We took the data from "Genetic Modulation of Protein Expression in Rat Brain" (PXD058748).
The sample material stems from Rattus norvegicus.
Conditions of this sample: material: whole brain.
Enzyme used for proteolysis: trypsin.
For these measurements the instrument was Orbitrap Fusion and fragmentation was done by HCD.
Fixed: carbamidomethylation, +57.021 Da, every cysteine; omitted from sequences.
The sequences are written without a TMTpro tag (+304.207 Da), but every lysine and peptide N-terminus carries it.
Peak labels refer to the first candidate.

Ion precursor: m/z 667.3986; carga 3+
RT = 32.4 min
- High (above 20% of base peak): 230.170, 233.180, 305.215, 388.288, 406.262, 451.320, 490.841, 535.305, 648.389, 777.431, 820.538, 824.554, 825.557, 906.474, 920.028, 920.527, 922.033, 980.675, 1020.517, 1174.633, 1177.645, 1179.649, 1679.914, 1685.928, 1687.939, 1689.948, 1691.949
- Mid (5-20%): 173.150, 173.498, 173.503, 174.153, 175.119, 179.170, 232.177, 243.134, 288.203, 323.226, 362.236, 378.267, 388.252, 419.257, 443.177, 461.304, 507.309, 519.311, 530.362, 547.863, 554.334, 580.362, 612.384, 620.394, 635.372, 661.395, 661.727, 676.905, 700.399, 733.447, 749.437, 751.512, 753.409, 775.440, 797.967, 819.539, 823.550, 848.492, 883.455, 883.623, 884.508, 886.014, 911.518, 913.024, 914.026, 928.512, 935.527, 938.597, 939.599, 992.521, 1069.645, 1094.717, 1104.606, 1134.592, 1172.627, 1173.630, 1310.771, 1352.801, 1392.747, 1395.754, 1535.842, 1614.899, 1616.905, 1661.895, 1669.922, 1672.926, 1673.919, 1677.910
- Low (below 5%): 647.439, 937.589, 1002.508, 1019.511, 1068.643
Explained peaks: 451.320: y1+ +K, 883.623: y2+ +K, 980.675: y3+ +P, 490.841: y3++, 1094.717: y4+ +N, 547.863: y4++, 612.384: y5++ +E, 1352.801: y6+ +E, 676.905: y6++, 733.447: y7++ +L, 797.967: y8++ +E, 406.262: b1+ +T, 535.305: b2+ +E, 648.389: b3+ +L, 777.431: b4+ +E, 906.474: b5+ +E, 1020.517: b6+ +N, 775.440: b8++ +PK, 1002.508: b6-H2O+, 378.267: a1+, 507.309: a2+, 620.394: a3+, 749.437: a4+, 992.521: a6+, 661.395: prec-H2O+++, 661.727: prec-NH3+++, 305.215: intact tag
Candidate: TELEENPKK, probability 99%
Formula: C70[13C]21H153N15[15N]6O27; Matched intensity: 38%; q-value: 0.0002; Source protein: Phosducin-like protein 3 (Pdcl3, Q4KLJ8); Location: 207-215; Order taken from the database: none